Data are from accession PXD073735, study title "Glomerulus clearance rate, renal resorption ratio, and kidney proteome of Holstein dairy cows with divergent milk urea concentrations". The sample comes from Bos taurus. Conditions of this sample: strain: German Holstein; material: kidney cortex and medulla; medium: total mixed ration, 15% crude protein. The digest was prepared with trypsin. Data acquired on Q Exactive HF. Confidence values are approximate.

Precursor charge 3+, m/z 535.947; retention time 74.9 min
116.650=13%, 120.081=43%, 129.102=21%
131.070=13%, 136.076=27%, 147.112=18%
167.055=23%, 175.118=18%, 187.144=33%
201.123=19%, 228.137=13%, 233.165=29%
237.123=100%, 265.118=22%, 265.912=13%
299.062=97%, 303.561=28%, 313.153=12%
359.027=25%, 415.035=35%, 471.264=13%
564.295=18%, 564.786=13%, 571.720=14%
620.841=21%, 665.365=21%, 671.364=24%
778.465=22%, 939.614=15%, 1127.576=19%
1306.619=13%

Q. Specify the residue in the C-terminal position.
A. R (arginine).

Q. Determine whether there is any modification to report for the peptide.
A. No, none.

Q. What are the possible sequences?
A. TYTLADYLKNTFR
Posterior probability: 99%

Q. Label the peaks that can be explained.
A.
| m/z | ion |
|---|---|
| 175.118 | y1 |
| 665.365 | y5 |
| 778.465 | y6 |
| 471.264 | y7(2+) |
| 1127.576 | y9 |
| 564.295 | y9(2+) |
| 620.841 | y10(2+) |
| 671.364 | y11(2+) |
| 265.118 | b2 |
| 237.123 | a2 |
| 120.081 | immonium F |
| 136.076 | immonium Y |

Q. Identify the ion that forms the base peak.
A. The peak at m/z 237.123 is a2: the first 2 residues (TY), charge 1+, minus CO.

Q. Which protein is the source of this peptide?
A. Dipeptidyl peptidase 4 (DPP4, P81425), residues 41 to 53.

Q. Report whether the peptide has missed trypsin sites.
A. 1 left uncut: after K9.